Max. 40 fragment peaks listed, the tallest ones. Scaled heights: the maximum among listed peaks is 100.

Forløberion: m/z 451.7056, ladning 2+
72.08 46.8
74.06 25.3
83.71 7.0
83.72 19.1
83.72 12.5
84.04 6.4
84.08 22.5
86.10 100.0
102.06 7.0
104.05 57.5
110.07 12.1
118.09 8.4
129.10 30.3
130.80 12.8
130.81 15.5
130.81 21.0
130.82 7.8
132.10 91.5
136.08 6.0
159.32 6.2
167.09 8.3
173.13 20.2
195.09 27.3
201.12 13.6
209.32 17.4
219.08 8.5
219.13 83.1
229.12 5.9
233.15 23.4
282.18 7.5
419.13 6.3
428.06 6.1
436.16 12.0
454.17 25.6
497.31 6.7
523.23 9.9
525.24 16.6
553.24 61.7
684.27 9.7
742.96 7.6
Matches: {"GHSGDVMSL": 0.99}
Mods: none | Calculated mass: 901.3964 Da | Intensity explained: 64% | Residues the ladder does not order: G1-H2, S3-D5
Peak assignments: y1 (132.10) | y2 (219.13) | b2 (195.09) | b5 (454.17) | b6 (553.24) | b7 (684.27) | y2-18 (201.12) | b5-18 (436.16) | a2 (167.09) | a6 (525.24) | MS internal (219.08) | imm. V (72.08) | imm. L/I (86.10) | imm. M (104.05) | imm. H (110.07)

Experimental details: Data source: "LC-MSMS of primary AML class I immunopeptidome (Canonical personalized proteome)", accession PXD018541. This one is from Homo sapiens. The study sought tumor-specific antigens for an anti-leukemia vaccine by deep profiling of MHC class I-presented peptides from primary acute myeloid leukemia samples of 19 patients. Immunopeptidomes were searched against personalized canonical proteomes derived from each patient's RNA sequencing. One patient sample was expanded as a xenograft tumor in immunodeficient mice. Recorded for this sample: material: leukemic blasts; clinical group: acute myeloid leukemia; extract: MHC class I peptides. Enzyme: none (no digestion step). The data come from Q Exactive HF.